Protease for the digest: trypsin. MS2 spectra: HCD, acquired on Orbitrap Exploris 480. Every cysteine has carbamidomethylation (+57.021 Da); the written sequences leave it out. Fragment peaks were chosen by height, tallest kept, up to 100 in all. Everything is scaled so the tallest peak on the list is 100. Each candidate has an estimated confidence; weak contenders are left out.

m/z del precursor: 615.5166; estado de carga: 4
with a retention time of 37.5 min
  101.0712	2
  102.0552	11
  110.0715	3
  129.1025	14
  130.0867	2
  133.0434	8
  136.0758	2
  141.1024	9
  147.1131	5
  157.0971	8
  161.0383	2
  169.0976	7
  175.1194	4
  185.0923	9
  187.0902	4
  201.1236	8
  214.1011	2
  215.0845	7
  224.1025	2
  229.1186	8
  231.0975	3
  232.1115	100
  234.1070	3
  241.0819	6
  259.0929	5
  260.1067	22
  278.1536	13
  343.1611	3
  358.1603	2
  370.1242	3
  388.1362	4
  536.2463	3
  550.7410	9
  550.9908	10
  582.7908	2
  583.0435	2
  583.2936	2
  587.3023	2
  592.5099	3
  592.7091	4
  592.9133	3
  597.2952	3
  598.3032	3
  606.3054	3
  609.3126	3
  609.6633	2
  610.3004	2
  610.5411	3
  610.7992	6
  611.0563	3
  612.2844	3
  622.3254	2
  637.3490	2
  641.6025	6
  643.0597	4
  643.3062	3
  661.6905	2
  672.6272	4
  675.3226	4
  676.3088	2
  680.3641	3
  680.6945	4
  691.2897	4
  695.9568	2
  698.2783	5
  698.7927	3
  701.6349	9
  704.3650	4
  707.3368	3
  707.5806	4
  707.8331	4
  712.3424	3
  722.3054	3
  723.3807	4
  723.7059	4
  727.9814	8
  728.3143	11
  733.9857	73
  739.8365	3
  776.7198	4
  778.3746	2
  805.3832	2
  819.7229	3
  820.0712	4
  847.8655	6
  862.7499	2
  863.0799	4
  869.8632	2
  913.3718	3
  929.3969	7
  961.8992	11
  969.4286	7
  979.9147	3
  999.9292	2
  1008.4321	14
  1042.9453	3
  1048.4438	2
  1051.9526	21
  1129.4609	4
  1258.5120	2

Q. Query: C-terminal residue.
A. That is lysine (K).

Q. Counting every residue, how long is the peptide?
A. 20 residues in total.

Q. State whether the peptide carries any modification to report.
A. No, there is none to report.

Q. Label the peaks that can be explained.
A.
imm E: 102.0552
imm H: 110.0715
y1-H2O: 129.1025
y1-NH3: 130.0867
a1: 133.0434
imm Y: 136.0758
y1: 147.1131
internal-PS-CO: 157.0971
internal-PS: 185.0923
a2: 232.1115
b2: 260.1067
y2: 278.1536
internal-PSGT: 343.1611
y18^4: 550.7410
y18^4 iso1: 550.9908
y16^3: 672.6272
y10^2: 698.2783
y17^3: 701.6349
y5: 712.3424
y18^3: 733.9857
y13^2: 847.8655
y14^2: 929.3969
y7: 969.4286
y15^2: 979.9147
y16^2: 1008.4321
y17-H2O^2: 1042.9453
y17^2: 1051.9526
y8: 1129.4609
y9: 1258.5120

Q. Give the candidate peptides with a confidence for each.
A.
1. CVPSGTYGNKHECPCYRDMK - 99%